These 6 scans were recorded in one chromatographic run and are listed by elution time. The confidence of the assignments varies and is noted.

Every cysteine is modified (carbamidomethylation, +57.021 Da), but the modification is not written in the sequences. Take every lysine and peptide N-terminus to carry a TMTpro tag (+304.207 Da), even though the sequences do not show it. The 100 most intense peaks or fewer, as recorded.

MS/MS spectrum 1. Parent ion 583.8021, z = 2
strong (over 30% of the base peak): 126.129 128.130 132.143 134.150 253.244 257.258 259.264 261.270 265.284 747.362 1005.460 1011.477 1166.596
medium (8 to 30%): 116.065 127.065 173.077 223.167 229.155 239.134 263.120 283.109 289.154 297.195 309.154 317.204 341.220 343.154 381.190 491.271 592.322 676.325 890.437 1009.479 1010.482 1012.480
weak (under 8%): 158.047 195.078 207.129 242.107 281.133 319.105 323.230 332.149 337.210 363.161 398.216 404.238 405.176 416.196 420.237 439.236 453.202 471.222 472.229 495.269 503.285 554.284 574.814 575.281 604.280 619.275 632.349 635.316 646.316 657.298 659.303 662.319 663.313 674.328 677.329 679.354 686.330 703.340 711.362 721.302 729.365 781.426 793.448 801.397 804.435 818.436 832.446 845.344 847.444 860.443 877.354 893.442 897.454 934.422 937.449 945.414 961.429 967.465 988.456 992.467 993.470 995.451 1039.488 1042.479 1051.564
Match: DATSRPTD (confidence 0.50)
Marked peaks: {"126.13": "reporter", "128.13": "reporter", "132.14": "reporter", "134.15": "reporter", "332.15": "y3+", "420.24": "b1+", "471.22": "y4-NH3+", "491.27": "b2+", "575.28": "y5+", "592.32": "b3+", "659.30": "y6-NH3+", "676.33": "y6+", "677.33": "y6+ isotope", "679.35": "b4+", "729.37": "y7-H2O+", "747.36": "y7+", "818.44": "b5-NH3+", "1166.60": "precursor+"}

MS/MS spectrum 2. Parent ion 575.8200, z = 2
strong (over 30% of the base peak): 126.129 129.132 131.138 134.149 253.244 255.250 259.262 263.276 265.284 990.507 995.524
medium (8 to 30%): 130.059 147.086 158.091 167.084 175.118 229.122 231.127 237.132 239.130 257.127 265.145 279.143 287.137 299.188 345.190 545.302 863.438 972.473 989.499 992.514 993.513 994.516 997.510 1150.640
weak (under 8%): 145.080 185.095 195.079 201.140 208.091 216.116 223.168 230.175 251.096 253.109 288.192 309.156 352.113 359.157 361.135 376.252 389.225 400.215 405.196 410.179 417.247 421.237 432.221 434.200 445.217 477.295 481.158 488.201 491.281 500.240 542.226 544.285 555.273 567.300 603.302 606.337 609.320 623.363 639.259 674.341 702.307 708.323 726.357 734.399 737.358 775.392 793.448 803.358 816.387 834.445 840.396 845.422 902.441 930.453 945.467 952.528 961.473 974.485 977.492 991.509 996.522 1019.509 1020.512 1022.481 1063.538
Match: ATEQEIR (confidence 0.85)
Modifications: only the fixed ones
Molecular formula: C42[13C]7H84N12[15N]2O17
Marked peaks: {"126.13": "reporter", "129.13": "reporter", "131.14": "reporter", "134.15": "reporter", "158.09": "y1-NH3+", "175.12": "y1+", "376.25": "b1+", "400.22": "y3-NH3+", "417.25": "y3+", "477.30": "b2+", "545.30": "y4+", "567.30": "precursor-NH3++", "606.34": "b3+", "674.34": "y5+", "734.40": "b4+", "775.39": "y6+", "845.42": "b5-H2O+", "863.44": "b5+", "1150.64": "precursor+"}

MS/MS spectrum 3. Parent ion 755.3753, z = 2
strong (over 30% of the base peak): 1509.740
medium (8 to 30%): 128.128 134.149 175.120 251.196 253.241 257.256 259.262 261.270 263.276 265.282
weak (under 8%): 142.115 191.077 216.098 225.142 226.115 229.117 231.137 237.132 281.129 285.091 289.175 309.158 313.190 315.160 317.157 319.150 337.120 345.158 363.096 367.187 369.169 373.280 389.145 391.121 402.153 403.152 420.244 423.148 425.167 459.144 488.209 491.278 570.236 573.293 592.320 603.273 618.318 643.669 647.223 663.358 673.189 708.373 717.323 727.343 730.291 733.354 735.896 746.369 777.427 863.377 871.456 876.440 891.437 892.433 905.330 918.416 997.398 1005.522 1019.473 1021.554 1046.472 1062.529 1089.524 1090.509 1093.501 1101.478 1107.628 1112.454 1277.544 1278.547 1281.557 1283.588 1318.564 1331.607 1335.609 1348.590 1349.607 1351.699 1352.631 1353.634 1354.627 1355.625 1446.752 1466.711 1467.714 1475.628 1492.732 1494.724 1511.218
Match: DATANDITNDR (confidence 0.60)
Marked peaks: {"128.13": "reporter", "134.15": "reporter", "175.12": "y1+", "420.24": "b1+", "488.21": "y4-NH3+", "491.28": "b2+", "592.32": "b3+", "618.32": "y5+", "663.36": "b4+", "733.35": "y6+", "746.37": "precursor-H2O++", "892.43": "b6+", "918.42": "y8+", "1005.52": "b7+", "1019.47": "y9+", "1089.52": "b8-NH3+", "1090.51": "y10+", "1335.61": "b10+", "1509.74": "precursor+"}

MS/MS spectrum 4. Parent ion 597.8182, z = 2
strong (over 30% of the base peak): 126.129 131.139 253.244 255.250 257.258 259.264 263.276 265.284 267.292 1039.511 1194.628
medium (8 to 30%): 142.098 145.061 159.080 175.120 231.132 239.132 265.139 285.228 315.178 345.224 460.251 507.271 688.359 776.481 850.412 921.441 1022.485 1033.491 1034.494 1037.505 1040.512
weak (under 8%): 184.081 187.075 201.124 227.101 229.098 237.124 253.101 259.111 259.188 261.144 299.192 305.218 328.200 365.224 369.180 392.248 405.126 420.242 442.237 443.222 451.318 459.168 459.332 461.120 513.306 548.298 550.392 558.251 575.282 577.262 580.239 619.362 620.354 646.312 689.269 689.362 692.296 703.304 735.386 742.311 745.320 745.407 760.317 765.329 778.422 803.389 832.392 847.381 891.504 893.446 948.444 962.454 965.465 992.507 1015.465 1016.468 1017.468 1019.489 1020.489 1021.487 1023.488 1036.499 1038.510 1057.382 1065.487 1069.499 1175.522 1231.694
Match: SDIDDAVR (confidence 0.90)
Modifications: only the fixed ones
Molecular formula: C43[13C]7H84N12[15N]2O19
Marked peaks: {"126.13": "reporter", "131.14": "reporter", "175.12": "y1+", "328.20": "y3-NH3+", "345.22": "y3+", "392.25": "b1+", "442.24": "y4-H2O+", "443.22": "y4-NH3+", "460.25": "y4+", "507.27": "b2+", "558.25": "y5-NH3+", "575.28": "y5+", "620.35": "b3+", "688.36": "y6+", "689.36": "y6+ isotope", "735.39": "b4+", "803.39": "y7+", "832.39": "b5-H2O+", "850.41": "b5+", "921.44": "b6+", "1194.63": "precursor+"}

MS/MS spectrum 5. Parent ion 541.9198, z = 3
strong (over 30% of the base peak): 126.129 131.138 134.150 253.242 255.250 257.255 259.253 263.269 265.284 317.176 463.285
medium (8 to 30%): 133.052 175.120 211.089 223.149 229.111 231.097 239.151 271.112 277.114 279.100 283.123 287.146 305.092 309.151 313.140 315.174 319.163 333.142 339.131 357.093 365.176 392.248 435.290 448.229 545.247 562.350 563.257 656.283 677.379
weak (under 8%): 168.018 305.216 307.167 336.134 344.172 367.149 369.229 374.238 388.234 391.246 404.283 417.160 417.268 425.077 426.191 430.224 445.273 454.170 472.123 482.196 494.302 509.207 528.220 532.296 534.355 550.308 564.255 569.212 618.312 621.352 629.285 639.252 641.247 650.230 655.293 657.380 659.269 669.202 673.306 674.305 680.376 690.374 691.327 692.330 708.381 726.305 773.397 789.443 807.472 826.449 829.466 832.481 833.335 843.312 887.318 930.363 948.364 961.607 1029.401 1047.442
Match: unidentified

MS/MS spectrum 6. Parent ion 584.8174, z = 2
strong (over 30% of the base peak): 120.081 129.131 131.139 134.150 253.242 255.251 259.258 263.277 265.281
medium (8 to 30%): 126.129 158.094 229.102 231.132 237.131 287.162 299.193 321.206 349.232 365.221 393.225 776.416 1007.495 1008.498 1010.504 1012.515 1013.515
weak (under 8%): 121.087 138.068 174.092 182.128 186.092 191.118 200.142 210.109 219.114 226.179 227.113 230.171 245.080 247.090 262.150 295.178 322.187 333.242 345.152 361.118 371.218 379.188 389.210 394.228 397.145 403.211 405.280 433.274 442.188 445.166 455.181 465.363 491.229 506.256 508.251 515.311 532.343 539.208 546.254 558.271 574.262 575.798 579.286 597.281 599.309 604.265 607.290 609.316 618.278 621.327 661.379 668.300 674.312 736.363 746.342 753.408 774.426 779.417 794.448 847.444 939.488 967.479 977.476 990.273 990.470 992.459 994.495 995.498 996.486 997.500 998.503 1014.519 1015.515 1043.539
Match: QVEDAFR (confidence 0.25)
Marked peaks: {"120.08": "immonium F", "126.13": "reporter", "129.13": "reporter", "131.14": "reporter", "134.15": "reporter", "158.09": "y1-NH3+", "322.19": "y2+", "393.23": "y3+", "394.23": "y3+ isotope", "405.28": "a1+", "433.27": "b1+", "491.23": "y4-NH3+", "508.25": "y4+", "515.31": "b2-NH3+", "532.34": "b2+", "661.38": "b3+", "736.36": "y6+", "776.42": "b4+", "847.44": "b5+"}

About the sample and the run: The sample analysed here came from Cricetulus griseus. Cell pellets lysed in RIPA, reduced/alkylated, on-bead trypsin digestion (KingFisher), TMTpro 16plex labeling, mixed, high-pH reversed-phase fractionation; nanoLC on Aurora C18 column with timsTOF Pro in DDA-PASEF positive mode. Sample conditions: run type: fraction series; strain: CHO-K1 GS; material: cells; extract: tryptic peptides, high pH reversed-phase fraction; fraction: fraction 1. Protease: trypsin. Note that the instrument was timsTOF Pro.